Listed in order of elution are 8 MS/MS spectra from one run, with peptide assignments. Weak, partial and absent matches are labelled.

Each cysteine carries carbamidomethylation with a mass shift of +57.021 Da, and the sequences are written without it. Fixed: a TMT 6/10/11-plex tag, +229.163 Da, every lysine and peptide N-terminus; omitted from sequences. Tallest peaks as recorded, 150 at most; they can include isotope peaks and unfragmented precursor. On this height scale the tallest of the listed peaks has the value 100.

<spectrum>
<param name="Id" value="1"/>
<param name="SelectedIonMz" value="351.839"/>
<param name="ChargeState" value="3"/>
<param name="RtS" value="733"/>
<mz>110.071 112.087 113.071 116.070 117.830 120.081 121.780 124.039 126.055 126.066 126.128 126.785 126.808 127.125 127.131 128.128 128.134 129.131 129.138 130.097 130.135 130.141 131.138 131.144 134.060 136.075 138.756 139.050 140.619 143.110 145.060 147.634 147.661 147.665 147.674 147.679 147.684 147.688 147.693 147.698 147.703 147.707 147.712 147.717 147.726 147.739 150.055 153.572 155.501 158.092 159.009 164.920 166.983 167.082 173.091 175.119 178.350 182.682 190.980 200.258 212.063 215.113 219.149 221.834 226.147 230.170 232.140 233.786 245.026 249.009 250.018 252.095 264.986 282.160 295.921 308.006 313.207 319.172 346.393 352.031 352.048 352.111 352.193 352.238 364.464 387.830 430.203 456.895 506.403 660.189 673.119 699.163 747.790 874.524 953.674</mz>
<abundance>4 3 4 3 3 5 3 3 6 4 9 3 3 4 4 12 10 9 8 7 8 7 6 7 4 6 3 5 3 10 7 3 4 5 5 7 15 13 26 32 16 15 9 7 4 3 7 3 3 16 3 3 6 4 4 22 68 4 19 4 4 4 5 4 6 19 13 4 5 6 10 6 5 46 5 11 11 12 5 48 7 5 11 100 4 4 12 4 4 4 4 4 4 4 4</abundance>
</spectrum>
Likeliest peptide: no reliable match

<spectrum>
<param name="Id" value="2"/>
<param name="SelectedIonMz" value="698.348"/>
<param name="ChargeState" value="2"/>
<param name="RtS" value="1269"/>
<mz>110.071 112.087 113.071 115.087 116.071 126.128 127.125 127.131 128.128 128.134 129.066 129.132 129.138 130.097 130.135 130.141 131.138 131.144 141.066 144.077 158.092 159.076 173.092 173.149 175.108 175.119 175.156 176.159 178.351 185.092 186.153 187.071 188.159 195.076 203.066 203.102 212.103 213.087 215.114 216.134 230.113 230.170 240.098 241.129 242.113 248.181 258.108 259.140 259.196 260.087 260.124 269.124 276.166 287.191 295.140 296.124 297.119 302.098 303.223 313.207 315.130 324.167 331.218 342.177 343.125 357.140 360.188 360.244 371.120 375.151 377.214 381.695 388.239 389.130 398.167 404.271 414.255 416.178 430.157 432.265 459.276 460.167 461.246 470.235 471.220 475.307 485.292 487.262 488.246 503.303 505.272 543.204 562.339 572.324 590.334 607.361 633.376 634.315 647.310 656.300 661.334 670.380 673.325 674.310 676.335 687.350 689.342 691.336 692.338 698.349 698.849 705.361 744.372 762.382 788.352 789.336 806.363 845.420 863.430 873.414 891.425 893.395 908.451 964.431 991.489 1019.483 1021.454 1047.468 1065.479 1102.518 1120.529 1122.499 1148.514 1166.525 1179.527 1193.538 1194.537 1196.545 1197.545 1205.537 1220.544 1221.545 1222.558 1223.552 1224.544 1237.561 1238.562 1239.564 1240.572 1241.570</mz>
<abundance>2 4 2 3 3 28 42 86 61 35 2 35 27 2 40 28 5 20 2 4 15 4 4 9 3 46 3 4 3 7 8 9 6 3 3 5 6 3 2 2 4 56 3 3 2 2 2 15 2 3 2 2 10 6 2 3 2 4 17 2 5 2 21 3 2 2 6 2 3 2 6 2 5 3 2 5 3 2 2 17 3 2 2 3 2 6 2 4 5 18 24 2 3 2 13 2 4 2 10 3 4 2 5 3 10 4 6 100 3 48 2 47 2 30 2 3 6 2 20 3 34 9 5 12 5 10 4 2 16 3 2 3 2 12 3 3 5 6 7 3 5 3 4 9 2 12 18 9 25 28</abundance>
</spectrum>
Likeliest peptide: TTASDGEQTTR
Conf.: 0.99
Fragment assignments: Imm-R-NH3 = 112.087, reporter = 126.128, reporter = 127.125, reporter = 127.131, reporter = 128.128, reporter = 128.134, reporter = 129.132, reporter = 129.138, reporter = 130.135, reporter = 130.141, reporter = 131.138, reporter = 131.144, internal-AS-H2O = 141.066, y(1)-NH3+ = 158.092, internal-AS = 159.076, internal-TA = 173.092, internal-TT-CO = 175.108, y(1)+ = 175.119, internal-TT-H2O = 185.092, internal-GE = 187.071, internal-SD = 203.066, internal-TT = 203.102, internal-QT-H2O = 212.103, internal-QT = 230.113, intact tag = 230.170, internal-EQ-H2O = 240.098, internal-TAS-H2O = 242.113, internal-EQ = 258.108, y(2)-NH3+ = 259.140, internal-SDG = 260.087, internal-TAS = 260.124, y(2)+ = 276.166, internal-GEQ-H2O = 297.119, internal-DGE = 302.098, a(1)+ = 303.223, internal-GEQ = 315.130, b(1)+ = 331.218, y(3)-NH3+ = 360.188, internal-TASD = 375.151, y(3)+ = 377.214, internal-SDGE = 389.130, a(2)+ = 404.271, b(2)-H2O+ = 414.255, internal-GEQT = 416.178, internal-DGEQ = 430.157, b(2)+ = 432.265, a(3)+ = 475.307, b(3)-H2O+ = 485.292, y(4)-H2O+ = 487.262, y(4)-NH3+ = 488.246, b(3)+ = 503.303, y(4)+ = 505.272, a(4)+ = 562.339, b(4)-H2O+ = 572.324, b(4)+ = 590.334, y(5)+ = 634.315, y(6)-H2O+ = 673.325, y(6)-NH3+ = 674.310, b(5)-H2O+ = 687.350, precursor-H2O++ = 689.342, y(6)+ = 691.336, y(6)+ 13C = 692.338, precursor++ = 698.349, precursor++ 13C = 698.849, b(5)+ = 705.361, b(6)-H2O+ = 744.372, b(6)+ = 762.382, y(7)-H2O+ = 788.352, y(7)-NH3+ = 789.336, y(7)+ = 806.363, a(7)+ = 863.430, b(7)-H2O+ = 873.414, b(7)+ = 891.425, y(8)+ = 893.395, y(9)+ = 964.431, a(8)+ = 991.489, b(8)+ = 1019.483, y(10)-H2O+ = 1047.468, y(10)+ = 1065.479, b(9)-H2O+ = 1102.518, b(9)+ = 1120.529

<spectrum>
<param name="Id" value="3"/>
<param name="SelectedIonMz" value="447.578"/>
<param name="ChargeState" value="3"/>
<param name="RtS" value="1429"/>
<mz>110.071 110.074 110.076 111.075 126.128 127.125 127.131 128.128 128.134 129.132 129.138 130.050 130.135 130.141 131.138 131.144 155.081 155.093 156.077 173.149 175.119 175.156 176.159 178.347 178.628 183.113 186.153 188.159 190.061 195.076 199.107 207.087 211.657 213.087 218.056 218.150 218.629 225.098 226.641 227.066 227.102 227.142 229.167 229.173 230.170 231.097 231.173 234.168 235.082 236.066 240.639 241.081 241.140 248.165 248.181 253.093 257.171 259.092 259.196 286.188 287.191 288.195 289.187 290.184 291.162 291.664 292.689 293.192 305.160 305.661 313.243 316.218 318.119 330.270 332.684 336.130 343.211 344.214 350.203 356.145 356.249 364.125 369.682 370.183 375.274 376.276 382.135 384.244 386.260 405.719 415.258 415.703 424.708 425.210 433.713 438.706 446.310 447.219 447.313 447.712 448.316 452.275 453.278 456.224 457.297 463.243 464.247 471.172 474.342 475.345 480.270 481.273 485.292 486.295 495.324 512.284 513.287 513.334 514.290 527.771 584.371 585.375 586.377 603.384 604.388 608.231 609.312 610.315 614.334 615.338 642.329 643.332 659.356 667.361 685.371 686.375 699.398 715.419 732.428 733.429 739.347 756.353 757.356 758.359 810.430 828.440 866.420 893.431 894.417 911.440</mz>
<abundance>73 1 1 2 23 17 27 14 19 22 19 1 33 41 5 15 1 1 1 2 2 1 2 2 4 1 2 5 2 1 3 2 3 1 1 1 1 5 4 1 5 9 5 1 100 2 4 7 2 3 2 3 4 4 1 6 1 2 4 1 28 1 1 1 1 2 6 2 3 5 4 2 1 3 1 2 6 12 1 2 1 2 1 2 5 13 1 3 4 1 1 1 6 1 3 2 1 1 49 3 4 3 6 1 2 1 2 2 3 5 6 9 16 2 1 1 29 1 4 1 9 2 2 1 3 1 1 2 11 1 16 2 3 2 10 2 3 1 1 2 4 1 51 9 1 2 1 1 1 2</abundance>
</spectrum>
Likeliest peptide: GPEEDHKA
Conf.: 0.95
Fragment assignments: Imm-H = 110.071, Imm-H 13C = 111.075, reporter = 126.128, reporter = 127.125, reporter = 127.131, reporter = 128.128, reporter = 128.134, reporter = 129.132, reporter = 129.138, reporter = 130.135, reporter = 130.141, reporter = 131.138, reporter = 131.144, internal-PE-CO = 199.107, internal-DH-CO = 225.098, internal-PE = 227.102, intact tag = 230.170, internal-EE-CO = 231.097, intact tag 13C = 231.173, internal-EE-H2O = 241.081, internal-DH = 253.093, internal-EE = 259.092, a(1)+ = 259.196, b(1)+ = 287.191, b(1)+ 13C = 288.195, y(3)++ = 292.689, y(3)++ 13C = 293.192, y(4)++ = 350.203, internal-PEE = 356.145, a(2)+ = 356.249, internal-EDH-H2O = 364.125, internal-EDH = 382.135, b(2)+ = 384.244, y(5)-H2O++ = 405.719, b(6)-H2O++ = 438.706, internal-PEED = 471.172, a(3)+ = 485.292, a(3)+ 13C = 486.295, internal-HK = 495.324, b(3)+ = 513.287, b(3)+ 13C = 514.290, y(7)++ = 527.771, y(3)+ = 584.371, y(3)+ 13C = 585.375, y(3)+ 13C2 = 586.377, internal-PEEDH = 608.231, a(4)+ = 614.334, a(4)+ 13C = 615.338, b(4)+ = 642.329, b(4)+ 13C = 643.332, y(4)+ = 699.398, b(5)-H2O+ = 739.347, b(5)+ = 757.356, b(5)+ 13C = 758.359, y(5)-H2O+ = 810.430, y(5)+ = 828.440, a(6)+ = 866.420, b(6)+ = 894.417

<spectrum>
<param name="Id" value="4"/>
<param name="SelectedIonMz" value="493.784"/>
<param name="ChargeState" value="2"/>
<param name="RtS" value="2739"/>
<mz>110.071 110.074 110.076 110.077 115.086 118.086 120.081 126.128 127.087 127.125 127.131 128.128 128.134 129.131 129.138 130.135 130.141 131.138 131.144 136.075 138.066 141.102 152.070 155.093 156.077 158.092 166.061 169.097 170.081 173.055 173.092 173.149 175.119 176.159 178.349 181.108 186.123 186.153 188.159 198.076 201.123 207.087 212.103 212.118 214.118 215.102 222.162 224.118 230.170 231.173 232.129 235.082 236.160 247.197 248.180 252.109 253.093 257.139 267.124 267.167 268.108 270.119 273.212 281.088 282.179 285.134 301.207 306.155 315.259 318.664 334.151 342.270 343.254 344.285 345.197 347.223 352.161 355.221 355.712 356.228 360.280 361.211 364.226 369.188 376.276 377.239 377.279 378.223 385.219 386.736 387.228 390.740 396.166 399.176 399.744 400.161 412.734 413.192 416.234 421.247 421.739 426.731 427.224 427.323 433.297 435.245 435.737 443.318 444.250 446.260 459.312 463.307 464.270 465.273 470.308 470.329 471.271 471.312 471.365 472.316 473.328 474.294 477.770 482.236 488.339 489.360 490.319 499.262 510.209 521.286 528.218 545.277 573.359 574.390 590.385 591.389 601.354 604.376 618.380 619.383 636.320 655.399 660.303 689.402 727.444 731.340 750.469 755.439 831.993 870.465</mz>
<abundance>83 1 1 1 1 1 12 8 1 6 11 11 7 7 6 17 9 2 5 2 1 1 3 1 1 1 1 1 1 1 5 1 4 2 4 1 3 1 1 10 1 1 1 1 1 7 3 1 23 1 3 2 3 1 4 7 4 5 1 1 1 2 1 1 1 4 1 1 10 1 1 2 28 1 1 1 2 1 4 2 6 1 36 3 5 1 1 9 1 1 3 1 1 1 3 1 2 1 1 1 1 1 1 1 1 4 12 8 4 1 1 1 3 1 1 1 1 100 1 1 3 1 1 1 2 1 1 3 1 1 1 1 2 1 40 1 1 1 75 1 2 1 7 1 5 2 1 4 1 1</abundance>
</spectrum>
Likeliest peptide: unassigned

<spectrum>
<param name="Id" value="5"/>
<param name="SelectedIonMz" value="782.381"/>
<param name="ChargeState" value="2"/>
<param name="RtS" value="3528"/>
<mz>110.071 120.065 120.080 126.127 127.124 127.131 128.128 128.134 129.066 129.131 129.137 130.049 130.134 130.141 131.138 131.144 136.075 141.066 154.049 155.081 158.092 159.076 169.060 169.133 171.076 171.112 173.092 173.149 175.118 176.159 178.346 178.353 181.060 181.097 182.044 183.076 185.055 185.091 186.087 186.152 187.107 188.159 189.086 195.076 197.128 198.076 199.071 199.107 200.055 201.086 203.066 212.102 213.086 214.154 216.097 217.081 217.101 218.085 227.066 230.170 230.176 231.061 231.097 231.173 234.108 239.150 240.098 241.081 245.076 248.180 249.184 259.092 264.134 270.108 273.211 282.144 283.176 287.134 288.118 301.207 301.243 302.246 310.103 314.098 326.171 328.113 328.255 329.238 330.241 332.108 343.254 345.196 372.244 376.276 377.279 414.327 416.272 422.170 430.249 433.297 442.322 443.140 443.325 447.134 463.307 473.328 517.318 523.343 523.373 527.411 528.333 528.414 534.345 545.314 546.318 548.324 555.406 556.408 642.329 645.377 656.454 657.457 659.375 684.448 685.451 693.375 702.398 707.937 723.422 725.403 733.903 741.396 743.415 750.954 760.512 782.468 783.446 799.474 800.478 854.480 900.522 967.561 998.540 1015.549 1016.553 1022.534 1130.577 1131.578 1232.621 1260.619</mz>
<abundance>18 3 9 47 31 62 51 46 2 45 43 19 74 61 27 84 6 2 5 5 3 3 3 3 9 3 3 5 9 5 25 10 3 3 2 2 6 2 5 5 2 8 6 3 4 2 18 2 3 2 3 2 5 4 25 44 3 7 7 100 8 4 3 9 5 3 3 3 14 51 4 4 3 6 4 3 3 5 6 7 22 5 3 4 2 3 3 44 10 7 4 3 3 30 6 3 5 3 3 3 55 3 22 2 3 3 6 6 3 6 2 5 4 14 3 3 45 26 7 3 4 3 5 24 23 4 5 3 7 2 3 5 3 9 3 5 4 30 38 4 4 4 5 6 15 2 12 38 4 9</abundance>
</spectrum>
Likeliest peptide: VLIEDTDDEANT
Conf.: 0.99
Fragment assignments: y(1)+ = 120.065, reporter = 126.127, reporter = 127.124, reporter = 127.131, reporter = 128.128, reporter = 128.134, reporter = 129.131, reporter = 129.137, reporter = 130.134, reporter = 130.141, reporter = 131.138, reporter = 131.144, y(2)-H2O+ = 216.097, y(2)-NH3+ = 217.081, y(2)-H2O+ 13C = 217.101, y(2)-NH3+ 13C = 218.085, intact tag = 230.170, y(2)+ = 234.108, y(3)-H2O+ = 287.134, y(3)-NH3+ = 288.118, a(1)+ = 301.243, a(1)+ 13C = 302.246, internal-DTD-H2O = 314.098, b(1)+ = 329.238, b(1)+ 13C = 330.241, internal-DTD = 332.108, a(2)+ = 414.327, b(2)+ = 442.322, b(2)+ 13C = 443.325, internal-DTDD = 447.134, a(3)+ = 527.411, b(3)+ = 555.406, b(3)+ 13C = 556.408, a(4)+ = 656.454, a(4)+ 13C = 657.457, b(4)+ = 684.448, b(5)+ = 799.474, b(6)+ = 900.522, b(7)+ = 1015.549, b(8)+ = 1130.577

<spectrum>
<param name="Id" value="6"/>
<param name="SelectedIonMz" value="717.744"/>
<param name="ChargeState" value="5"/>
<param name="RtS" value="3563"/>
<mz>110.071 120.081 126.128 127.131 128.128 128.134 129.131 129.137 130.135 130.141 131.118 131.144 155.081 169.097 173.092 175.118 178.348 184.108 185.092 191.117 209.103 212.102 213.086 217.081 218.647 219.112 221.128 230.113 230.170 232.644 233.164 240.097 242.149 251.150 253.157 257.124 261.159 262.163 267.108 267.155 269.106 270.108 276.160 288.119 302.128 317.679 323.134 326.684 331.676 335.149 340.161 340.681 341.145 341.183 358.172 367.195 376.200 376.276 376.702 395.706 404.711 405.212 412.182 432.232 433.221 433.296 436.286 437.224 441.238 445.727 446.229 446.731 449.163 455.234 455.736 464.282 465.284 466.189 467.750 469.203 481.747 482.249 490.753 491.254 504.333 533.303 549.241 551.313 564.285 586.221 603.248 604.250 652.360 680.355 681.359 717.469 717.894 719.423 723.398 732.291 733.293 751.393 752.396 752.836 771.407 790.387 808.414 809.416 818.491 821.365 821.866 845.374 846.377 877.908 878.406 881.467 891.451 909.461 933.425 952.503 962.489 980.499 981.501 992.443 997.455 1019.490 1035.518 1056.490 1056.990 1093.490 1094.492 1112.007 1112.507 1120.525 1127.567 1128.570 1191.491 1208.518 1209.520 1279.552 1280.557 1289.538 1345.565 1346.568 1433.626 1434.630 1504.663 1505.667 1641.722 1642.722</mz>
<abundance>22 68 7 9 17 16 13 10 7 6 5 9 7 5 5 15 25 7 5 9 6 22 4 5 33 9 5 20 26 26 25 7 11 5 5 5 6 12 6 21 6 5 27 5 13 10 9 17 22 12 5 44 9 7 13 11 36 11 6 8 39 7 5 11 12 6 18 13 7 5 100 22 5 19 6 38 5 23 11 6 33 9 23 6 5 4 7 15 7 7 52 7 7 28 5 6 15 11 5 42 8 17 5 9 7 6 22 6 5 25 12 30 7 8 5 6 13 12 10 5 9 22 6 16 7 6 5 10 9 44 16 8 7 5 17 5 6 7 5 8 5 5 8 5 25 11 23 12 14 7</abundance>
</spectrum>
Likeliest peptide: no peptide assigned

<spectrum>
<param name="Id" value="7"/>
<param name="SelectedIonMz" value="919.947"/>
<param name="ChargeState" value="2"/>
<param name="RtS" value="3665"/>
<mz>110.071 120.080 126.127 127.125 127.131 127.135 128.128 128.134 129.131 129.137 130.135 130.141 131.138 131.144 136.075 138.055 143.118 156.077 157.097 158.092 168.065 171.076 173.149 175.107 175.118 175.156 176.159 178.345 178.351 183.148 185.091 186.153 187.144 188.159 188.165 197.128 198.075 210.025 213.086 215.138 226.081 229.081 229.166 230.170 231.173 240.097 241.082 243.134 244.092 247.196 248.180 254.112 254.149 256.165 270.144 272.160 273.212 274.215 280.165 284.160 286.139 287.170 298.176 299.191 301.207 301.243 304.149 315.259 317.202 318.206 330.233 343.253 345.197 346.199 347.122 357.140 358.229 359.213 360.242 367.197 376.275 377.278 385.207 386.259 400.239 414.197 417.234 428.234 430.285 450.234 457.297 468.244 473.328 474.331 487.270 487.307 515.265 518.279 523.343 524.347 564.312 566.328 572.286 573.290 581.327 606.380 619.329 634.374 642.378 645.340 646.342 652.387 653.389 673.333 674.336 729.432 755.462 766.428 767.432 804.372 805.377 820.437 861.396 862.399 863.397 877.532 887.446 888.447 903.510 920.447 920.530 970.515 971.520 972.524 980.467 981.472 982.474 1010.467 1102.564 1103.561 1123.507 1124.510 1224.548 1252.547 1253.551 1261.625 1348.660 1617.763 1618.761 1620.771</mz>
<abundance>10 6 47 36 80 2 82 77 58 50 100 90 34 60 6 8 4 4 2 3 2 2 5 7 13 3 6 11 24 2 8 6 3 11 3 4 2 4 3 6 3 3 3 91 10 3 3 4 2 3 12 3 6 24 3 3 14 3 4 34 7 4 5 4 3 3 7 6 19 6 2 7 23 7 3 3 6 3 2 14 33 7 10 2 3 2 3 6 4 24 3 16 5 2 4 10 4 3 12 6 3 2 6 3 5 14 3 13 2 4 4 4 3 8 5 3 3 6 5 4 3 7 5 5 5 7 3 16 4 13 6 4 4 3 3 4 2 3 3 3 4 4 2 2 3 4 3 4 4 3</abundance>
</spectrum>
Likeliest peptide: no reliable match

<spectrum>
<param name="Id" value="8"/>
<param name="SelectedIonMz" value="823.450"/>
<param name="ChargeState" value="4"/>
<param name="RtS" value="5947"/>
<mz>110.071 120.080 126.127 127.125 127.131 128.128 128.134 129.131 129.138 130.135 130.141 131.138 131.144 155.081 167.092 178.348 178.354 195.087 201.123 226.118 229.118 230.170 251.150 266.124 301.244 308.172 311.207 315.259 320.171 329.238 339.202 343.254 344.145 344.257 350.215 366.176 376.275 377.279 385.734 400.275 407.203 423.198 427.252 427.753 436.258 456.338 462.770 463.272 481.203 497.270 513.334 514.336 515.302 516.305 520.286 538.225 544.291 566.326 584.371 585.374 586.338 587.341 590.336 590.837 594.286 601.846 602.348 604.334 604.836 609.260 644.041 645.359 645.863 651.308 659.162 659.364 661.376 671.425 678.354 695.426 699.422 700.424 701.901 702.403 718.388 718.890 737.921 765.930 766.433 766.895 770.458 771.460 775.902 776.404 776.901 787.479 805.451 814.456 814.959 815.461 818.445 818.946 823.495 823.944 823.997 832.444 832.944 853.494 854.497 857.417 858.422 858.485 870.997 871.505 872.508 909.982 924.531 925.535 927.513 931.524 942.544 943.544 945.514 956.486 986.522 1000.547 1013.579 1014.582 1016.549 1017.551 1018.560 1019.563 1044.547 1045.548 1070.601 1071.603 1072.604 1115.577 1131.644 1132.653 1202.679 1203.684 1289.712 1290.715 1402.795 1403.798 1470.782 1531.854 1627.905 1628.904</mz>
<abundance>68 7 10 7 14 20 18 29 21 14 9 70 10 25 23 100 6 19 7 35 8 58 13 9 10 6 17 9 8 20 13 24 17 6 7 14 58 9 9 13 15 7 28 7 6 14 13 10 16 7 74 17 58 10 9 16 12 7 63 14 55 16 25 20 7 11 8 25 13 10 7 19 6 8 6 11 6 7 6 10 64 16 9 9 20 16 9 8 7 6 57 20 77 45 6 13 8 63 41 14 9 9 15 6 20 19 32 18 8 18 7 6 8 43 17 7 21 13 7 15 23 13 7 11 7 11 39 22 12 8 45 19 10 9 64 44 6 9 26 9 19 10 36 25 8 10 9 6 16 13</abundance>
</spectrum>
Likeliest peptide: not identified

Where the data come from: Organisms in this study: Homo sapiens and Mus musculus. Experimental condition: material: patient-derived xenograft tumor; clinical group: ER-positive breast cancer; fraction: 05. The proteins underwent trypsin digestion. Acquisition details: instrument LTQ Orbitrap, fragmentation HCD.